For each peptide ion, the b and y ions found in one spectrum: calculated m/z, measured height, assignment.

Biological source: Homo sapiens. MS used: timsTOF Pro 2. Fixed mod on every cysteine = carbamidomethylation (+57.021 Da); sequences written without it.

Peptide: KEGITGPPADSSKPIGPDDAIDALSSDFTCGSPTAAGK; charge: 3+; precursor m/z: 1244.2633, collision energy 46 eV
(529.2980, 71) "b5"
(688.3624, 63) "y8"
(874.4467, 88) "b18++"
(931.9601, 100) "b19++"
(949.4407, 59) "y10"
(966.4891, 68) "b10"
(1217.1108, 57) "b25++"
(1268.6481, 37) "b13"

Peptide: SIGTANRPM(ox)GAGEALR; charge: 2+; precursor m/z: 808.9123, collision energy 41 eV
(359.2401, 100) "y3"
(544.2725, 25) "b6"
(616.3413, 36) "y6"
(673.3628, 64) "y7"
(700.3737, 35) "b7"
(1258.5845, 54) "b13"

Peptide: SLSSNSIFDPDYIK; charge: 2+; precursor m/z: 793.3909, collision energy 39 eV
(375.1874, 63) "b4"
(423.2602, 100) "y3"
(489.2303, 69) "b5"
(576.2624, 58) "b6"
(635.3399, 87) "y5"
(750.3668, 76) "y6"
(836.4149, 80) "b8"
(897.4352, 73) "y7"
(1010.5193, 44) "y8"
(1097.5514, 55) "y9"
(1211.5942, 41) "y10"

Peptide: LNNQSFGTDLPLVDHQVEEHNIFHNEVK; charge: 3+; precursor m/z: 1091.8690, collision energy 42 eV
(470.2358, 52) "b4"
(704.3362, 49) "b6"
(761.3577, 32) "b7"
(773.3940, 61) "y6"
(811.8997, 89) "y13++"
(987.4769, 58) "y16++"
(1000.5211, 59) "y8"
(1092.5453, 98) "y18++"
(1137.5430, 100) "b20++"
(1137.5800, 32) "y9"
(1187.5691, 25) "b11"
(1257.1246, 60) "y21++"

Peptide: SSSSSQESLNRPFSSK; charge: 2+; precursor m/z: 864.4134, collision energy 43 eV
(564.2260, 68) "b6"
(565.2980, 31) "y5"
(693.2686, 100) "b7"
(835.4421, 54) "y7"
(948.5261, 68) "y8"
(1007.4276, 55) "b10"
(1035.5582, 16) "y9"
(1163.5287, 50) "b11"
(1164.6007, 54) "y10"
(1379.6914, 36) "y12"
(1407.6499, 63) "b13"

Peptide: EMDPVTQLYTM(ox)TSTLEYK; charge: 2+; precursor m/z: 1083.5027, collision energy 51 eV
(310.1761, 87) "y2"
(439.2187, 99) "y3"
(552.3028, 100) "y4"
(572.2385, 78) "b5"
(653.3505, 97) "y5"
(673.2861, 85) "b6"
(740.3825, 98) "y6"
(801.3447, 80) "b7"
(841.4302, 49) "y7"
(914.4288, 94) "b8"
(1089.5133, 52) "y9"
(1252.5765, 53) "y10"

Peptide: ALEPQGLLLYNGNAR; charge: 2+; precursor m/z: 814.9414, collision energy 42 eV
(531.2634, 100) "y5"
(596.3038, 33) "b6"
(694.3267, 43) "y6"
(807.4108, 40) "y7"
(822.4720, 51) "b8"
(920.4948, 41) "y8"
(935.5560, 41) "b9"
(1090.6003, 56) "y10"
(1098.6194, 20) "b10"
(1315.7117, 27) "y12"

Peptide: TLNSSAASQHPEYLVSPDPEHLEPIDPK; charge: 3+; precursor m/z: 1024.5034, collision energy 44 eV
(587.8088, 92) "y10++"
(693.8486, 98) "y12++"
(732.3522, 68) "b8"
(786.8989, 65) "y14++"
(811.4560, 54) "y7"
(997.4697, 39) "b10"
(1106.5497, 85) "y19++"
(1187.5691, 43) "b22++"
(1249.6135, 52) "y22++"
(1285.1321, 37) "y23++"
(1357.1588, 99) "b25++"
(1386.6899, 39) "y12"
(1414.6724, 100) "b26++"
(1429.1855, 61) "y26++"
(1685.8130, 56) "b16"

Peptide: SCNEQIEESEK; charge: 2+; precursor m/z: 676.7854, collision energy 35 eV
(248.0699, 35) "b2"
(362.1129, 45) "b3"
(363.1874, 73) "y3"
(491.1555, 50) "b4"
(492.2300, 100) "y4"
(619.2141, 35) "b5"
(621.2726, 56) "y5"
(732.2981, 34) "b6"
(734.3567, 95) "y6"
(861.3407, 14) "b7"
(862.4153, 84) "y7"
(990.3833, 40) "b8"
(991.4578, 38) "y8"
(1105.5007, 40) "y9"